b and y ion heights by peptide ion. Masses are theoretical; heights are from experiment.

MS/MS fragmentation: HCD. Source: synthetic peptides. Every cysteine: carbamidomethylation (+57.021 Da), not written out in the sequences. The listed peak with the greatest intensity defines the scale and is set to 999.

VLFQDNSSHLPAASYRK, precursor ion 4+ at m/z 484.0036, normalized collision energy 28
213.16 370 b2
277.16 20 y4++
312.68 30 y5++
348.20 20 y6++
396.72 629 y7++
444.23 20 y12+++
453.26 80 y8++
466.28 40 y3
482.58 70 y13+++
521.79 50 y9++
525.26 120 y14+++
553.31 140 y4
565.31 50 y10++
574.28 420 y15+++
608.83 100 y11++
611.98 50 y16+++
624.35 150 y5
665.85 200 y12++
695.38 120 y6
723.36 999 y13++
787.39 370 y14++
792.44 989 y7
860.92 100 y15++
905.52 90 y8

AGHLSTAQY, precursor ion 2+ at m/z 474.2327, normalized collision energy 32
129.07 40 b2
182.08 999 y1
266.12 589 b3
310.14 50 y2
319.67 50 b7++
379.21 400 b4
466.24 210 b5
567.29 300 b6
638.33 410 b7
766.38 120 b8

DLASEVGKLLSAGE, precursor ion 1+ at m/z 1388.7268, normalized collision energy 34
205.08 10 y2
229.12 140 b2
276.12 20 y3
300.16 250 b3
363.15 10 y4
387.19 230 b4
476.24 50 y5
516.23 440 b5
589.32 30 y6
615.30 480 b6
672.32 210 b7
717.41 210 y7
774.44 519 y8
800.41 210 b8
873.50 170 y9
913.50 999 b9
1002.55 40 y10
1026.58 500 b10
1089.58 60 y11
1113.61 140 b11
1160.62 40 y12
1184.65 120 b12
1241.67 40 b13
1273.70 40 y13

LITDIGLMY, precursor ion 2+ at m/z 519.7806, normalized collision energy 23
182.08 999 y1
227.18 110 b2
313.12 360 y2
443.25 110 b4
483.23 50 y4
556.33 90 b5
613.36 190 b6
726.44 440 b7
857.48 320 b8

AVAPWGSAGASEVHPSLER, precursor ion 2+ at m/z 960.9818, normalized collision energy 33
171.11 200 b2
175.12 170 y1
242.15 70 b3
304.16 60 y2
339.20 60 b4
504.28 60 y4
582.30 40 b6
601.33 999 y5
698.84 120 y14++
738.39 380 y6
791.88 170 y15++
797.39 30 b9
837.46 210 y7
840.41 629 y16++
875.93 140 y17++
966.50 130 y8
1053.53 380 y9
1124.57 180 y10
1181.59 569 y11
1252.63 300 y12
1320.63 60 b14
1339.66 290 y13
1396.68 589 y14
1582.76 130 y15
1679.81 190 y16